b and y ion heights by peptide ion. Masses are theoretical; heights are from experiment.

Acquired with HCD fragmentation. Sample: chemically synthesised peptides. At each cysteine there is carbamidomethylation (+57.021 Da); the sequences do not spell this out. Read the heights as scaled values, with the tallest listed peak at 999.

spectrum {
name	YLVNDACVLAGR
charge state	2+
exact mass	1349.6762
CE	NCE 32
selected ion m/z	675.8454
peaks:
175.119(150) y1
232.140(80) y2
277.155(420) b2
303.178(100) y3
376.223(40) b3
416.262(120) y4
490.266(20) b4
515.330(70) y5
605.293(30) b5
675.361(999) y6
746.398(230) y7
861.425(220) y8
975.468(500) y9
1074.536(380) y10
1187.620(20) y11
}

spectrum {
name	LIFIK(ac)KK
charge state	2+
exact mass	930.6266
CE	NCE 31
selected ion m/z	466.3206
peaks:
147.113(30) y1
227.175(220) b2
275.208(90) y2
353.237(270) y5^2
374.244(40) b3
409.779(130) y6^2
445.313(230) y3
558.397(210) y4
705.466(999) y5
818.550(110) y6
}

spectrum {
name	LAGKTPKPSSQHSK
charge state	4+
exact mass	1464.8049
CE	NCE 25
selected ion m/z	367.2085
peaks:
185.128(110) b2
234.145(70) y2
385.693(300) y7^2
427.902(430) y12^3
449.741(60) y8^2
451.581(999) y13^3
498.267(170) y9^2
548.791(260) y10^2
586.294(40) y5
612.838(90) y11^2
673.326(100) y6
770.379(200) y7
}

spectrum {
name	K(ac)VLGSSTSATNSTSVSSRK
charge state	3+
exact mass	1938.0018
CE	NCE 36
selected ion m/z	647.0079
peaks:
147.113(60) y1
270.181(999) b2
383.265(220) b3
390.246(150) y3
477.278(589) y4
533.778(70) y10^2
576.346(260) y5
612.813(90) y12^2
663.378(559) y6
706.852(100) y14^2
750.368(190) y15^2
764.426(519) y7
778.879(519) y16^2
835.421(759) y17^2
851.458(669) y8
884.955(80) y18^2
965.501(709) y9
1066.549(759) y10
1137.586(470) y11
1224.618(460) y12
1325.666(90) y13
}

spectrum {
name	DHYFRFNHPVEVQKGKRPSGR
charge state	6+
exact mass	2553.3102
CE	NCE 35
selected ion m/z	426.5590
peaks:
175.119(110) y1
208.616(20) y4^2
232.140(20) y2
253.093(350) b2
253.152(50) y7^3
286.667(50) y5^2
295.851(10) y8^3
319.172(20) y3
350.714(150) y6^2
360.167(40) b5^2
371.560(50) y10^3
373.170(20) b8^3
379.225(999) y7^2
414.574(80) y11^3
416.156(60) b3
416.225(230) y4
433.701(40) b6^2
438.544(10) b10^3
443.272(440) y8^2
447.597(140) y12^3
479.948(80) y13^3
481.558(50) b11^3
490.722(130) b7^2
507.302(200) y9^2
556.836(220) y10^2
559.252(140) b8^2
607.778(10) b9^2
621.357(280) y11^2
657.312(30) b10^2
670.891(120) y12^2
719.326(10) b5
721.834(40) b11^2
980.437(70) b7
1117.496(20) b8
}